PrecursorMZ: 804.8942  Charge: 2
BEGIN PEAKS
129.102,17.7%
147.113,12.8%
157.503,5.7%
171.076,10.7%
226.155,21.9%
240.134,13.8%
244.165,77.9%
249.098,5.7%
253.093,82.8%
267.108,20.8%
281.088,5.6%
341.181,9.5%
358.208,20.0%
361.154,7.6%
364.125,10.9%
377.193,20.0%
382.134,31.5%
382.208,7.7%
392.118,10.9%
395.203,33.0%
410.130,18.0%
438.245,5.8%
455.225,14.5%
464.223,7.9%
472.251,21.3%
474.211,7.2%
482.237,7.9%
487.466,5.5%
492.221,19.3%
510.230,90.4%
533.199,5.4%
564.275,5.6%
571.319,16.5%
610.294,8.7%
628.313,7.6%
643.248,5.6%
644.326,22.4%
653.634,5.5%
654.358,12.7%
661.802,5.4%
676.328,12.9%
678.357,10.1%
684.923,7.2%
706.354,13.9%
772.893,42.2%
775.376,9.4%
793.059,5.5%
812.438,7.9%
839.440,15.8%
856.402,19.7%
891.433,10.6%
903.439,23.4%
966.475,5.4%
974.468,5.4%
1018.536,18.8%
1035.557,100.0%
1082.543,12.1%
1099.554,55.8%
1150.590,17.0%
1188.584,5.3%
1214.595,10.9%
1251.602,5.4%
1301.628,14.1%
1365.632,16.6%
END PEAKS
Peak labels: y1 +K = 147.113; y2 +P = 244.165; y3 +N = 358.208; y4 +N = 472.251; y5 +V = 571.319; y8 +GQM(+15.99) = 903.439; y10 +PV = 1099.554; y11 +D = 1214.595; y12++ +H = 676.328; b3 +KEH = 395.203; b4 +D = 510.230; b6 +PV = 706.354; b8 +GQ = 891.433; b12 = 1365.632; y1-H2O = 129.102; y2-H2O = 226.155; y3-NH3 = 341.181; y4-NH3 = 455.225; y6-CH4SO = 654.358; y8-CH4SO = 839.440; y10-CH4SO = 1035.557; y10-NH3 = 1082.543; y11-CH4SO = 1150.590; y12-CH4SO++ = 644.326; b2-H2O = 240.134; b3-H2O = 377.193; b4-H2O = 492.221; b9-CH4SO = 974.468; b12-CH4SO = 1301.628; a4 = 482.237; a6 = 678.357; parent-CH4SO++ = 772.893; int EH-H2O = 249.098; int HD = 253.093; int EH = 267.108; int M(+15.99)VN = 361.154; int EHD-H2O = 364.125; int EHD = 382.134; int PVGQ = 382.208; int PVGQM(+15.99)V = 628.313
Call: KEHDPVGQM(+15.99)VNNPK
Assignment confidence: 0.99
Close rivals: nothing close
Modified residues: oxidation on M9; Theoretical neutral mass: 1607.7726 Da; Backbone bonds with an ion: 10 of 13; Protein: Exportin-2 (CSE1L, P55060); Species: Homo sapiens; Precursor neutral mass: 1607.774 Da; Order not shown by the fragments: K1-E2, P5-V6, G7-Q8

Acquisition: Species of origin: Homo sapiens. Recorded for this sample: clinical group: histologically normal; time: fetal; material: ovary; extract: basic reversed-phase peptide fractionation; method: basic reversed-phase fractionation, LTQ Orbitrap Elite; fraction: 16. The digesting enzyme was trypsin. Precursors were fragmented using HCD.